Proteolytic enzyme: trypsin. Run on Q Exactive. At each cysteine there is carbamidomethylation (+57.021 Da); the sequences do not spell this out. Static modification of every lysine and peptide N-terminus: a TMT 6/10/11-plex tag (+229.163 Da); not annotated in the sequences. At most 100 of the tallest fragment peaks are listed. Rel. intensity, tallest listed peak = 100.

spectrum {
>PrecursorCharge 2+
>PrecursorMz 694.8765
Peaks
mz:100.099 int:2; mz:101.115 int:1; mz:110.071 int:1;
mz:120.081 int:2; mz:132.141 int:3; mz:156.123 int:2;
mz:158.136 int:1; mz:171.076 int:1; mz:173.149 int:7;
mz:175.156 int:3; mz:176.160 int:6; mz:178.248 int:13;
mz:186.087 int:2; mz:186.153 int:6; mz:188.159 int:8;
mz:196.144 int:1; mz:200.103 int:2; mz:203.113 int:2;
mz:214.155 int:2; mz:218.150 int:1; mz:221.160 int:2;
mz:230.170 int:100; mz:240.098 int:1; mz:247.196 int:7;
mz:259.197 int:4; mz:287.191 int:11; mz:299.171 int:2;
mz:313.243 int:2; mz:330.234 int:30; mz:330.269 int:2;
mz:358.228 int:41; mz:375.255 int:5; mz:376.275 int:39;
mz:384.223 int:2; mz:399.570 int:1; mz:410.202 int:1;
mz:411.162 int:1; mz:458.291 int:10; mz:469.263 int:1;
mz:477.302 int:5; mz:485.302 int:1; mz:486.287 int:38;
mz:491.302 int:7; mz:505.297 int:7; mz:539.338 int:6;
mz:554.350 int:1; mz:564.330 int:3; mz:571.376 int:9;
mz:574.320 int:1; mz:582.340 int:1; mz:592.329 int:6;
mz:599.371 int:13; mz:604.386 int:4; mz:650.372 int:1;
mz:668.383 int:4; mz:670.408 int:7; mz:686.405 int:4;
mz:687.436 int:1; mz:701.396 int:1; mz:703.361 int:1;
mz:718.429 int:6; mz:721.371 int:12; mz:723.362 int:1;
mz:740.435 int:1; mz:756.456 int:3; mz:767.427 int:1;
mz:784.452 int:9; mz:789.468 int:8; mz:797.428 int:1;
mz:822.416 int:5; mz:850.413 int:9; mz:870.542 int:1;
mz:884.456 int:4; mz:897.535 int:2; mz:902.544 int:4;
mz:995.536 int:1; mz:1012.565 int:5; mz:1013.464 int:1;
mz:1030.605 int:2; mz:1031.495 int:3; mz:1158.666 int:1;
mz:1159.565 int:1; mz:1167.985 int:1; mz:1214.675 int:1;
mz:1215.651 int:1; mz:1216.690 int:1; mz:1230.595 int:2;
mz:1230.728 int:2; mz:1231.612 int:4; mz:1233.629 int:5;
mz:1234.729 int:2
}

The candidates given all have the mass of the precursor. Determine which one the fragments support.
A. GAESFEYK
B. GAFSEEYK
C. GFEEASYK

B, sequence GAFSEEYK. b and y ions with a match: 8 for A, 11 for B and 5 for C.

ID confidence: 99%
Explained peaks:
imm F 120.081
intact tag 230.170
a1+ 259.197
b1+ 287.191
a2+ 330.234
b2+ 358.228
y1+ 376.275
a3+ 477.302
b3+ 505.297
y2+ 539.338
a4+ 564.330
b4-H2O+ 574.320
b4+ 592.329
y3-H2O+ 650.372
y3+ 668.383
b5-H2O+ 703.361
b5+ 721.371
y4+ 797.428
a6+ 822.416
b6+ 850.413
y5+ 884.456